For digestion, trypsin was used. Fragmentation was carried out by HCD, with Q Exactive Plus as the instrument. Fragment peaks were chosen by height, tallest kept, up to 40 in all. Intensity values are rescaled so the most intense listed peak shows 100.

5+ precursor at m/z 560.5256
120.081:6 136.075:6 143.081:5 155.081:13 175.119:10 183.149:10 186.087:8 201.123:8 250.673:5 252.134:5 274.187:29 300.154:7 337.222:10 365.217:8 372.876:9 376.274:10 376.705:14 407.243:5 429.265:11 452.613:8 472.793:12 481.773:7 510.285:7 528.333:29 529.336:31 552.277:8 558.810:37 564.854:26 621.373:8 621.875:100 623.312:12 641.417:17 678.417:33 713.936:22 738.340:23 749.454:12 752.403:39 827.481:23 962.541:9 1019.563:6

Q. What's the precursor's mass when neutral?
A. 2797.592 Da; that is (m/z − 1.00728) times 5.

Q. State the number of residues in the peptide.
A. 22 residues in total.

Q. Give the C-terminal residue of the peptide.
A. R, arginine.

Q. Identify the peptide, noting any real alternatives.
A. [TMT6plex]-EK[TMT6plex]EVLANLAAANPGPLPETHLR
How sure: 0.99
Could also be: -

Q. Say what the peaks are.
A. [(621.875, "b7^2"), (752.403, "y6"), (558.810, "y10^2"), (678.417, "b8^2"), (529.336, "b5^2"), (564.854, "b6^2"), (713.936, "b9^2"), (376.705, "y6^2"), (155.081, "int PG"), (749.454, "b10^2"), (472.793, "b4^2"), (175.119, "y1"), (372.876, "y10^3"), (962.541, "y8"), (365.217, "int PGPL"), (186.087, "int AN"), (510.285, "y9^2"), (481.773, "y8^2"), (1019.563, "y9"), (252.134, "int PGP"), (143.081, "int AA")]

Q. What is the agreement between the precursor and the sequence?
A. The calculated m/z equals 560.5244; accordingly, the error equals +2.1 ppm.

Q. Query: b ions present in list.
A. b4, b5, b6, b7, b8, b9 and b10.

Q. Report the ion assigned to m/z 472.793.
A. At m/z 472.793 the ion is b4^2, which denotes the first 4 residues (EKEV), charge 2+.